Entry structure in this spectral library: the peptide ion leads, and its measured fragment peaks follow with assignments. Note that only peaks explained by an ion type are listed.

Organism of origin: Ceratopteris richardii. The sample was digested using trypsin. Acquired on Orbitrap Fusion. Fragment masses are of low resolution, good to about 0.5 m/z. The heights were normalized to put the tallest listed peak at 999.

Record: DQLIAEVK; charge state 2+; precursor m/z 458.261
mz: 227.0; intensity: 94; annotation: b2-NH3,
mz: 244.0; intensity: 355; annotation: b2,
mz: 246.0; intensity: 70; annotation: y2,
mz: 357.0; intensity: 305; annotation: b3,
mz: 375.0; intensity: 78; annotation: y3,
mz: 446.0; intensity: 409; annotation: y4,
mz: 447.2; intensity: 113; annotation: y4 M+1,
mz: 449.4; intensity: 999; annotation: p-H2O(2+),
mz: 470.2; intensity: 81; annotation: b4,
mz: 559.2; intensity: 396; annotation: y5,
mz: 560.3; intensity: 115; annotation: y5 M+1,
mz: 652.3; intensity: 71; annotation: b6-H2O,
mz: 672.2; intensity: 770; annotation: y6,
mz: 673.3; intensity: 221; annotation: y6 M+1,
mz: 769.3; intensity: 71; annotation: b7
ID confidence: 99%